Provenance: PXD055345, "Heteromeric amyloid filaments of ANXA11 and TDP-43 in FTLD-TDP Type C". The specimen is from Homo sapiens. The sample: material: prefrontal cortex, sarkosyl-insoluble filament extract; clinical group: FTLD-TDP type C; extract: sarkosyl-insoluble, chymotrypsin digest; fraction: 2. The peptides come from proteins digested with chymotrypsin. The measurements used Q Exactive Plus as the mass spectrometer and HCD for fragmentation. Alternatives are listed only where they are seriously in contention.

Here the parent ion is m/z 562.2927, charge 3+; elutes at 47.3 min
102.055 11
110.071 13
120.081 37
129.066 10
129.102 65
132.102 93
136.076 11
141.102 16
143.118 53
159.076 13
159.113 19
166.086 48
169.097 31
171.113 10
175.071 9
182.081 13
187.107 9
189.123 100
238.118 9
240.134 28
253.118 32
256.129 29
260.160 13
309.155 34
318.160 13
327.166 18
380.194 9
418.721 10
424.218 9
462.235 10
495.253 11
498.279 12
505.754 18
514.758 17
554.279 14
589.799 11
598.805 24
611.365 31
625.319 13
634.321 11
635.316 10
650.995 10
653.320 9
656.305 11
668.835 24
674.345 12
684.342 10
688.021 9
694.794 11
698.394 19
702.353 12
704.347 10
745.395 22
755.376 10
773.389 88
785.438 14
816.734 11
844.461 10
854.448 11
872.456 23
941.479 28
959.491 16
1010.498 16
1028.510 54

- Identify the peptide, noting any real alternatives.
    SVGRQSSAPASPAASAAGL (99%)

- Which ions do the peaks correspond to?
  y2 189.123, y1 132.102, b8 773.389, b11 1028.510, b2-H2O 169.097, int. SAP 256.129, int. APA 240.134, b10 941.479, b15-H2O^2+ 668.835, b13^2+ 598.805, a8 745.395, a2 159.113, b11-H2O^2+ 505.754, int. SAPA 327.166, b11^2+ 514.758, b11-H2O 1010.498, b12-H2O^2+ 554.279, y3 260.160, int. SA 159.076, b14-H2O^2+ 625.319, b7 702.353, b14^2+ 634.321, b13-H2O^2+ 589.799, int. PASPAA 495.253, b16-H2O^2+ 704.347, y2-H2O 171.113, b10-H2O^2+ 462.235, b7-H2O 684.342, int. AG 129.066, b8-H2O 755.376, int. SAP-H2O 238.118, int. SS 175.071, b2 187.107, int. PASPA 424.218

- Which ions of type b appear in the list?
  b2, b7, b8, b10, b11, b13 and b14.

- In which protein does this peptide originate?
  Isoform 5 of Calcium/calmodulin-dependent protein kinase type II subunit gamma (CAMK2G, Q13555-5), residues 315 to 333; number of other genes with the same peptide: 1.